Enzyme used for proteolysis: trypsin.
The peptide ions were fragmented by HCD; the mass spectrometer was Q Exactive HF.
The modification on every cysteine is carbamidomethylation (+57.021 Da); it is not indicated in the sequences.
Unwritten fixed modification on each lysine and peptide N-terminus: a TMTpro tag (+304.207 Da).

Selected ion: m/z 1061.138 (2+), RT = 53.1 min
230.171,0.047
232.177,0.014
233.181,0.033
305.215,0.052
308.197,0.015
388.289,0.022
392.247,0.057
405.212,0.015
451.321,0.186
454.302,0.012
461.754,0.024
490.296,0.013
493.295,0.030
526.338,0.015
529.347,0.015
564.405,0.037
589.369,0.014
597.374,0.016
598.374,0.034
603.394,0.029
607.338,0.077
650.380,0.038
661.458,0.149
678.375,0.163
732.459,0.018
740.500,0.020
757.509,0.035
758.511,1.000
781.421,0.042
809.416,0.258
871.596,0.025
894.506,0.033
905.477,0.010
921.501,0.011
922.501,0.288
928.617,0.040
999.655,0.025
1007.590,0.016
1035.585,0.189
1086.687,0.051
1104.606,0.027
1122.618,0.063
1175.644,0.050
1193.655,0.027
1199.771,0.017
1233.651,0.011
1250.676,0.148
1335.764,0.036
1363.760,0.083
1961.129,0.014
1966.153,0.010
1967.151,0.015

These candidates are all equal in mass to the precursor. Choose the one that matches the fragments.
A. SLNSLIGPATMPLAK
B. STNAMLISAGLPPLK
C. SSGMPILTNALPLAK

B, that is, STNAMLISAGLPPLK. b and y ions with a match: 2 for A, 20 for B and 2 for C.

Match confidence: 99%
Matched peaks: 305.215 -> intact tag, 308.197 -> internal LPP, 392.247 -> b1, 451.321 -> y1, 493.295 -> b2, 564.405 -> y2, 607.338 -> b3, 650.380 -> a4, 661.458 -> y3, 678.375 -> b4, 740.500 -> y4-H2O, 758.511 -> y4, 781.421 -> a5, 809.416 -> b5, 871.596 -> y5, 894.506 -> a6, 905.477 -> b6-NH3, 922.501 -> b6, 928.617 -> y6, 999.655 -> y7, 1007.590 -> a7, 1035.585 -> b7, 1086.687 -> y8, 1104.606 -> b8-H2O, 1122.618 -> b8, 1175.644 -> b9-H2O, 1193.655 -> b9, 1199.771 -> y9, 1233.651 -> b10-NH3, 1250.676 -> b10, 1335.764 -> a11, 1363.760 -> b11